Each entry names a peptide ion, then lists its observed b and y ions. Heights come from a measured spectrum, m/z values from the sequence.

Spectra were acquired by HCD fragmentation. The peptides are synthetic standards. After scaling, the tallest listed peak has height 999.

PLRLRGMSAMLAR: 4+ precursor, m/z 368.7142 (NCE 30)
<pre>
175.119   444 "y1"
180.124   36 "y3++"
211.144   16 "b2"
245.644   16 "y4++"
246.156   714 "y2"
275.502   25 "b7+++"
304.513   26 "b8+++"
318.719   29 "b5++"
347.230   82 "b6++"
359.240   999 "y3"
367.245   17 "b3"
412.750   68 "b7++"
456.266   528 "b8++"
458.932   34 "y12+++"
490.281   184 "y4"
491.784   661 "b9++"
557.305   201 "b10++"
561.318   14 "y5"
982.561   13 "b9"
</pre>

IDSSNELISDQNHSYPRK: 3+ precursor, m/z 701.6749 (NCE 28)
<pre>
147.113   216 "y1"
229.118   752 "b2"
316.150   178 "b3"
400.267   430 "y3"
563.330   118 "y4"
572.778   141 "y9++"
616.294   840 "y10++"
646.268   121 "b6"
650.362   228 "y5"
672.836   940 "y11++"
729.378   999 "y12++"
759.352   152 "b7"
787.421   175 "y6"
793.900   178 "y13++"
850.921   229 "y14++"
894.437   276 "y15++"
937.953   738 "y16++"
995.467   896 "y17++"
1029.522   220 "y8"
1144.549   124 "y9"
1231.581   521 "y10"
</pre>

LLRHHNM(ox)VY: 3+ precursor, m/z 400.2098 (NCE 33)
<pre>
182.081   179 "y1"
227.175   9 "b2"
260.671   11 "b4++"
281.150   5 "y2"
329.201   132 "b5++"
383.277   68 "b3"
386.222   999 "b6++"
459.740   315 "b7++"
509.274   7 "b8++"
520.335   136 "b4"
543.269   5 "y8++"
657.394   86 "b5"
771.437   29 "b6"
</pre>

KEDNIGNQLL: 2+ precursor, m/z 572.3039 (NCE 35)
<pre>
132.102   354 "y1"
245.186   298 "y2"
258.145   48 "b2"
300.653   64 "b5++"
329.164   140 "b6++"
373.172   116 "b3"
373.245   20 "y3"
386.185   281 "b7++"
450.215   495 "b8++"
487.215   435 "b4"
506.757   53 "b9++"
600.299   840 "b5"
657.320   520 "b6"
771.363   460 "b7"
899.422   999 "b8"
1012.506   97 "b9"
</pre>

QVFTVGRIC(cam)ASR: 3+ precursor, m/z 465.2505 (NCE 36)
<pre>
175.119   263 "y1"
228.134   60 "b2"
262.151   12 "y2"
333.188   49 "y3"
381.706   15 "y6++"
410.216   399 "y7++"
459.751   430 "y8++"
493.219   137 "y4"
510.274   635 "y9++"
583.809   999 "y10++"
606.303   120 "y5"
633.343   88 "y11++"
</pre>

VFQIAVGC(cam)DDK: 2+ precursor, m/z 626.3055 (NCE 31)
<pre>
147.113   37 "y1"
247.144   280 "b2"
262.140   137 "y2"
347.147   3 "y6++"
375.203   502 "b3"
377.167   90 "y3"
382.666   14 "y7++"
439.208   3 "y8++"
488.287   54 "b4"
537.197   100 "y4"
559.324   57 "b5"
576.771   12 "y10++"
594.219   789 "y5"
658.392   11 "b6"
693.287   516 "y6"
764.324   999 "y7"
877.408   659 "y8"
1005.467   230 "y9"
1152.535   46 "y10"
</pre>